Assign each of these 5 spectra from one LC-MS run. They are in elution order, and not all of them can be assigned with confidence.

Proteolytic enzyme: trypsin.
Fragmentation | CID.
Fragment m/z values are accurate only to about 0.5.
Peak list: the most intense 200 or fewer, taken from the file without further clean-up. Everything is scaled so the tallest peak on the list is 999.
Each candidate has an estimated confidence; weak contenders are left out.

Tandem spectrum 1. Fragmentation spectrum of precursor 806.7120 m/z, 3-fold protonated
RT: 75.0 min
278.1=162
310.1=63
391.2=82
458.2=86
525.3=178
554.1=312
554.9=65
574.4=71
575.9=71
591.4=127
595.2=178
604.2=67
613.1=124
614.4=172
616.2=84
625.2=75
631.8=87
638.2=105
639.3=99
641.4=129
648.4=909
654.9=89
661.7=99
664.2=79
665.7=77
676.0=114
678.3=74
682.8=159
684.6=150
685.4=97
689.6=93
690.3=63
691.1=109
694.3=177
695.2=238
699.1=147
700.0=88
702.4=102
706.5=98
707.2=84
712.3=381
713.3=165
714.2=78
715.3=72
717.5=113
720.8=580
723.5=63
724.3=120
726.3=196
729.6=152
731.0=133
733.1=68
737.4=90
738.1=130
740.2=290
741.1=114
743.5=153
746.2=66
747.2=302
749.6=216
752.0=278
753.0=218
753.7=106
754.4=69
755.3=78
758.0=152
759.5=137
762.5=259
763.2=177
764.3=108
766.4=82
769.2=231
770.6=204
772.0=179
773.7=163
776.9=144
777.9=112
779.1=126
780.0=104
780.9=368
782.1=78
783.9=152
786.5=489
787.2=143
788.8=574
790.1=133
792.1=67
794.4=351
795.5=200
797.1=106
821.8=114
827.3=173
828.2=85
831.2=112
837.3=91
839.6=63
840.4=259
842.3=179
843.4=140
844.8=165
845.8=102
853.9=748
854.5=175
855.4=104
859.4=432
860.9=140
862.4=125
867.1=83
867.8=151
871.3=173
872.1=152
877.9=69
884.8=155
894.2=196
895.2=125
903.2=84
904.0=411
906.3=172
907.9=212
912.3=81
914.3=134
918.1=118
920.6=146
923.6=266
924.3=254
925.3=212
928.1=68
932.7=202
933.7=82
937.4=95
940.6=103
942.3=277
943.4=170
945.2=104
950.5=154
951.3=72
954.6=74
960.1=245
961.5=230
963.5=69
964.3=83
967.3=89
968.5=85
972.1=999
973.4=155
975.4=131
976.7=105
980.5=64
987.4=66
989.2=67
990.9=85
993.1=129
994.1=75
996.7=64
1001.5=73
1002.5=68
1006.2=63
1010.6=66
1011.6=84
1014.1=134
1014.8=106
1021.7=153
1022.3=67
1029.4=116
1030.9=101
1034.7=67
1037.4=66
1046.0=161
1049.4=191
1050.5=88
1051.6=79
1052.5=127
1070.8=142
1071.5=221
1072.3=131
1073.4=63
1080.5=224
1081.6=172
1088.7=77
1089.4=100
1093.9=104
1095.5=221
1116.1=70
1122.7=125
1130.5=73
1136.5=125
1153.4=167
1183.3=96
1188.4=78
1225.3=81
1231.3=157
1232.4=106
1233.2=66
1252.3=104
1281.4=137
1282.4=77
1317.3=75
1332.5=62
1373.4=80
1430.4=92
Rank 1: NNVATLVFTQVDSSDSGEYICR - 99%
Calculated monoisotopic mass: 2417.1169 Da
Mass error: -1.1 ppm
Observed mass: 2417.114 Da
Residues whose order the peaks leave open: T5-L6, T9-Q10, D12-S13, G17-E18
Annotation: 278.1 y2+ | 391.2 y3+ | 554.1 y4+ | 740.2 y6+ | 827.3 y7+ | 942.3 y8+ | 1029.4 y9+ | 1231.3 y11+ | 616.2 y11++ | 665.7 y12++ | 853.9 y15++ | 1010.6 y18++ | 1046.0 y19++ | 1095.5 y20++ | 613.1 b6+ | 712.3 b7+ | 859.4 b8+ | 1122.7 b21++ | 720.8 y13-H2O++ | 310.1 b3-H2O+ | 695.2 b13++ or b7-NH3+ | 713.3 b7+ 13C | 741.1 y6+ 13C | 828.2 y7+ 13C | 943.4 y8+ 13C | 1232.4 y11+ 13C

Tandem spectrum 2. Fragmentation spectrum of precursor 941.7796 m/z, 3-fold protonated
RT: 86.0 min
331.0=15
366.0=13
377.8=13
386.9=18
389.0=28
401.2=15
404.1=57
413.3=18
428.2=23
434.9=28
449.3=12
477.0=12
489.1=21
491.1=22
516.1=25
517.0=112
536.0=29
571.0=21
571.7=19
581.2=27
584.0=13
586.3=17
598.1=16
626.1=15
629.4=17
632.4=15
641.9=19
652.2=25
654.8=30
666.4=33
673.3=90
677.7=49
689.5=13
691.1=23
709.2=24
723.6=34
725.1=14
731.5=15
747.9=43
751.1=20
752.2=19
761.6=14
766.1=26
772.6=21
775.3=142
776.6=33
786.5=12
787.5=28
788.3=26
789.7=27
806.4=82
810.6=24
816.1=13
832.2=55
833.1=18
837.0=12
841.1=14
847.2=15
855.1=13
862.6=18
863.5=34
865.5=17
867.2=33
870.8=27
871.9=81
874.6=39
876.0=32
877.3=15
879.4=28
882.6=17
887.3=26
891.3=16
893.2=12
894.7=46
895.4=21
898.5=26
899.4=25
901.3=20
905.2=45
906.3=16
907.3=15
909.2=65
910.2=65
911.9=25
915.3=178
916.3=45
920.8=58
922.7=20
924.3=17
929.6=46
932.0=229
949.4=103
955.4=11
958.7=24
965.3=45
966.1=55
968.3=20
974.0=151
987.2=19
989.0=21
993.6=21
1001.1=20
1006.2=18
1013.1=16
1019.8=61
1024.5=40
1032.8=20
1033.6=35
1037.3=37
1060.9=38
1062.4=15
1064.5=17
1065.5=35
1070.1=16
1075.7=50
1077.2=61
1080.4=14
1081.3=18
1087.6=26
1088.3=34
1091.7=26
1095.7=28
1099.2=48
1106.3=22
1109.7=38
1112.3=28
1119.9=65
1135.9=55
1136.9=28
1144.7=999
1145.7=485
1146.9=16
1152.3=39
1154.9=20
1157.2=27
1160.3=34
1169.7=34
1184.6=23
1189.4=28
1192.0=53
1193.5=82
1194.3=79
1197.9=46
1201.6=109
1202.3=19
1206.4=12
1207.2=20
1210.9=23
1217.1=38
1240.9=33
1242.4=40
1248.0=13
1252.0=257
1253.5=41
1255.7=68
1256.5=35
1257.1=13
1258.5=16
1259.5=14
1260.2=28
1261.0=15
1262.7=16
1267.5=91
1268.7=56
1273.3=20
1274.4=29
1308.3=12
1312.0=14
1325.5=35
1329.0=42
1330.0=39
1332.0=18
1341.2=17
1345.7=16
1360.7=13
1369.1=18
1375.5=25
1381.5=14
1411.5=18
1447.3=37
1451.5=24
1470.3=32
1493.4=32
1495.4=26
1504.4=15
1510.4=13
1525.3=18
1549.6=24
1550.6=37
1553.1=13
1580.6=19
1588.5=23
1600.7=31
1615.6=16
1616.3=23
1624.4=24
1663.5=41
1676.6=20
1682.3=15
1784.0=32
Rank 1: C(cam)C(cam)TLPEDQRLPC(cam)VEDYLSAILNR selected as M+1 - 85%
Calculated monoisotopic mass: 2821.3197 Da
Observed mass: 2822.317 Da (M+1 peak)
Residues whose order the peaks leave open: T3-L4, P5-D7, Q8-R9, P11-V13, E14-D15, Y16-L17, S18-L21, N22-R23
Annotation: 673.3 y6+ | 949.4 y8+ | 1193.5 y10+ | 1549.6 y13+ | 775.3 y13++ | 974.0 y16++ | 1144.7 y19++ | 1252.0 y21++ | 1160.3 b9+ | 1267.5 b21++ | 517.0 b4-H2O+ | 806.4 b13-H2O++

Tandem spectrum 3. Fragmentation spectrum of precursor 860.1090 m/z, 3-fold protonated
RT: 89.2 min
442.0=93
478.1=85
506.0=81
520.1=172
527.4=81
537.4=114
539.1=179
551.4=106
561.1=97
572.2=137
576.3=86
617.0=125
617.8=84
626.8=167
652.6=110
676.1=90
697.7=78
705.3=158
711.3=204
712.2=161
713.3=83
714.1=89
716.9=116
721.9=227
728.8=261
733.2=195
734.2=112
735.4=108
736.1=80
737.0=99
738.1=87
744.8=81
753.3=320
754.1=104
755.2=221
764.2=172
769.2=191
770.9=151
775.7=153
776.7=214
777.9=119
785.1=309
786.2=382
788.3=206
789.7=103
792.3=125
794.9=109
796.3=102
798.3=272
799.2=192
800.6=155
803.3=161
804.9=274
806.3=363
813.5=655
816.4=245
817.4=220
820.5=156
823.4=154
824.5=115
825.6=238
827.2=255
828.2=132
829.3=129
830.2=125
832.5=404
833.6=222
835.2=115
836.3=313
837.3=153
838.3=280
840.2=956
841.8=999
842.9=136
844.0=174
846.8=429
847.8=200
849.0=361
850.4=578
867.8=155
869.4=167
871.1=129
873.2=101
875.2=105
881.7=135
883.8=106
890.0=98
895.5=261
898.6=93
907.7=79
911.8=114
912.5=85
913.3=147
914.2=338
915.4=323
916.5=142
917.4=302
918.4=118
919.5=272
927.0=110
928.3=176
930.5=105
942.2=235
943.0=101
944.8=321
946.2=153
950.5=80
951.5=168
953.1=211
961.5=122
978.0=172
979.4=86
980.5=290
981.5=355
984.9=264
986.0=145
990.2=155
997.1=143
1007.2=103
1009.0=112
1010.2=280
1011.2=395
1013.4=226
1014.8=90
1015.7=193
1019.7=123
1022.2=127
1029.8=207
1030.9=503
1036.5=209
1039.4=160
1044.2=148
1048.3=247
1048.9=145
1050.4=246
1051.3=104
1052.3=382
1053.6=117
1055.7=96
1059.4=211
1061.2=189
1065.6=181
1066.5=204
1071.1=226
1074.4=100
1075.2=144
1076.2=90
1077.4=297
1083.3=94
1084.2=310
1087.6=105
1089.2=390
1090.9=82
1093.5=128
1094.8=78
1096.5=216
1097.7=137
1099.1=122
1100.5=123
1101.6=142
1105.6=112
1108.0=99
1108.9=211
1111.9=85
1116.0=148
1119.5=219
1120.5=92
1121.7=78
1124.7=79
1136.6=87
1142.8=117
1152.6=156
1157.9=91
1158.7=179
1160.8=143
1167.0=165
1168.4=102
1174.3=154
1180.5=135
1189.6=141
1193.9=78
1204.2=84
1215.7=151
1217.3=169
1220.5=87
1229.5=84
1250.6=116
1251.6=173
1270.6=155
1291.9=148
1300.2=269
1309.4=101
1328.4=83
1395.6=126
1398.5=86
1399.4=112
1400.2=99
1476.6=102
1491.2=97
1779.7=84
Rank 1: ELGAFGLQVPSELGGLGLSN(deam)TQYAR - 50% or ELGAFGLQVPSELGGLGLSNTQ(deam)YAR - 25%
The peaks do not settle the modification site.
Observed mass: 2577.305 Da
Annotation (first sequence): 753.3 y6+ | 840.2 y7+ | 1180.5 y11+ | 676.1 y13++ | 832.5 y16++ | 946.2 y18++ | 1030.9 y20++ | 816.4 b8+ | 785.1 b16++ | 813.5 b17++ | 1167.0 b23++ | 736.1 y6-NH3+ | 754.1 y6+ 13C

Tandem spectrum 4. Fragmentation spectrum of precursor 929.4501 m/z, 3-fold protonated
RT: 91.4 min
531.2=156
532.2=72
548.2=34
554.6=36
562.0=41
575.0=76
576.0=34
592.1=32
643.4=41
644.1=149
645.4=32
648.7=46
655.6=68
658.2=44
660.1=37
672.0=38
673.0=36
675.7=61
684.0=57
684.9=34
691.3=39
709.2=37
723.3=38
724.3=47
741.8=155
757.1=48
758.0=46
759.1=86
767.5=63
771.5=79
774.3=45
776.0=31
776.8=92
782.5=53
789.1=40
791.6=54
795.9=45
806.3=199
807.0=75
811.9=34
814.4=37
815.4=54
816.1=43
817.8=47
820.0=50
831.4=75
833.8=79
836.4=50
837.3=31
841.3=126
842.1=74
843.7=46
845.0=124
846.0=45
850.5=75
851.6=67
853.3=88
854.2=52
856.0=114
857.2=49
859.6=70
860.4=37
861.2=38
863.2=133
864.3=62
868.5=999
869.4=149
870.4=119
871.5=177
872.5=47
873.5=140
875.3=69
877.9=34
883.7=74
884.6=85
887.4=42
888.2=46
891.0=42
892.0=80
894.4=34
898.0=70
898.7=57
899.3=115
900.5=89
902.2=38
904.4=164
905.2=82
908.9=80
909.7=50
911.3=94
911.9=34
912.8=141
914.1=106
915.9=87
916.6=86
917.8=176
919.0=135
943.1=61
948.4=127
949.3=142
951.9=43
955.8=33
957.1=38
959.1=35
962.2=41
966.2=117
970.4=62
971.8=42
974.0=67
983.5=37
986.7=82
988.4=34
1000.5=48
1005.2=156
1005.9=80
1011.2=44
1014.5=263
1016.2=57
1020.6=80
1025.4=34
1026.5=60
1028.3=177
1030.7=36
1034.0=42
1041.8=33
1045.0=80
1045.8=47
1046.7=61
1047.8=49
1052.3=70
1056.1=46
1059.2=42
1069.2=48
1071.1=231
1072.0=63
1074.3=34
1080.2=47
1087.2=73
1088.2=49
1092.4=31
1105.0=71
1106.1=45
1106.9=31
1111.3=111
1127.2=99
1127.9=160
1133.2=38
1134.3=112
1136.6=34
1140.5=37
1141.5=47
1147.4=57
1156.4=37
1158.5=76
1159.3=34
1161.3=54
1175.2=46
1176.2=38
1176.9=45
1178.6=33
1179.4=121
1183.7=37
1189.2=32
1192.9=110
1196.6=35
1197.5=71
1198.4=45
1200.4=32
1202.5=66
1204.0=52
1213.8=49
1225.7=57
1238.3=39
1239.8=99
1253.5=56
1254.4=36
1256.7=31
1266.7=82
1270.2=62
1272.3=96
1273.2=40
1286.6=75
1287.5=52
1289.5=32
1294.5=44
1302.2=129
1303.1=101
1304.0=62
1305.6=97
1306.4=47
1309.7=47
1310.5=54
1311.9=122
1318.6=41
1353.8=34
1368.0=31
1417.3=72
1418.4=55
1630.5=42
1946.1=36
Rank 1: ELAKSEMC(cam)AVPAPDKPALSEEEVER selected as M+1 - 55%
Observed mass: 2785.328 Da (M+1 peak)
Annotation: 1158.5 y10+ | 1286.6 y11+ | 1272.3 y23++ | 949.3 b8+ | 1020.6 b9+ | 863.2 b16++ | 1127.9 b21++ | 1159.3 y10+ 13C

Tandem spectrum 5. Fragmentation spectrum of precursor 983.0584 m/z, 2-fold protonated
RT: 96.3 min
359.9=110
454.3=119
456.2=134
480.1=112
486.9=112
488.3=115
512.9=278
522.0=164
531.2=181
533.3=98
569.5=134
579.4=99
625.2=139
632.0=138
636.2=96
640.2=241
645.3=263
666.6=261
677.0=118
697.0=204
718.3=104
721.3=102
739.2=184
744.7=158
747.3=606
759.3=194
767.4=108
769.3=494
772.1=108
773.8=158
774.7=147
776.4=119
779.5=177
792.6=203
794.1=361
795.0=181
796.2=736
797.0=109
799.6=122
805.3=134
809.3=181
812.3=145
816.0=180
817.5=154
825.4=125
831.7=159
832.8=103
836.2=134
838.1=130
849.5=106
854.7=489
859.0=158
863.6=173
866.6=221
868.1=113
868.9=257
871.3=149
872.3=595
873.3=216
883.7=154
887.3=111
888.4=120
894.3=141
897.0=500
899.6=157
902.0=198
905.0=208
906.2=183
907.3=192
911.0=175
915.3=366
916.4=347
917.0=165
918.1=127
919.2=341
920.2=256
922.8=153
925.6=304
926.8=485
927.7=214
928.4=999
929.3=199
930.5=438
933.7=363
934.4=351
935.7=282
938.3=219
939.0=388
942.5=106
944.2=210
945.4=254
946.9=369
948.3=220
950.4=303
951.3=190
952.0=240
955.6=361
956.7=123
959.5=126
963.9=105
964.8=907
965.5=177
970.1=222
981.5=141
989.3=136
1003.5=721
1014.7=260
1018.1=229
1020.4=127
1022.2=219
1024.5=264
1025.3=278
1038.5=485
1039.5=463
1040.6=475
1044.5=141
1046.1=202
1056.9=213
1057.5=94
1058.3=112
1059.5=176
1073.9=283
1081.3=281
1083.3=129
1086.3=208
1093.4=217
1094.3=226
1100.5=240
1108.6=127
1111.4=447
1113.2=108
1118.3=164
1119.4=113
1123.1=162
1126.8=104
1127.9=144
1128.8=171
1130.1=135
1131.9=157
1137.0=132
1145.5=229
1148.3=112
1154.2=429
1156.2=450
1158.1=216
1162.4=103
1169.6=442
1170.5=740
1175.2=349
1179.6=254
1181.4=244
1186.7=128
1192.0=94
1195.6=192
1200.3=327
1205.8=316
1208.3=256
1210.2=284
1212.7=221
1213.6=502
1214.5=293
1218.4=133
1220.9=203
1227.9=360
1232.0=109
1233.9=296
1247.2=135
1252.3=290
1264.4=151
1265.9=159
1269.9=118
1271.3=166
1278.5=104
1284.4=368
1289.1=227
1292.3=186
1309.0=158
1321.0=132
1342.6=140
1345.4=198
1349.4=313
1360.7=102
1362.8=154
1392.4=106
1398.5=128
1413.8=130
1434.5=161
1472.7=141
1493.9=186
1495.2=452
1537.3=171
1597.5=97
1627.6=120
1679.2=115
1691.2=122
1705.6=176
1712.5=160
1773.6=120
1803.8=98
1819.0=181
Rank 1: IN(deam)QDPQVMLAPLISIALK - 85% or INQ(deam)DPQVMLAPLISIALK - 10%
The peaks do not settle the modification site.
Calculated monoisotopic mass: 1964.1016 Da
Mass error: +0.3 ppm
Observed mass: 1964.102 Da
Residues whose order the peaks leave open: I1-D4, P5-Q6, S14-L17
Annotation (first sequence): 531.2 y5+ | 925.6 y9+ | 1038.5 y10+ | 1169.6 y11+ | 1493.9 y14+ | 747.3 y14++ | 697.0 b6+ | 796.2 b7+ | 1111.4 b10+ | 1208.3 b11+ | 1434.5 b13+ | 1819.0 b17+ | 1093.4 b10-H2O+ | 797.0 b7+ 13C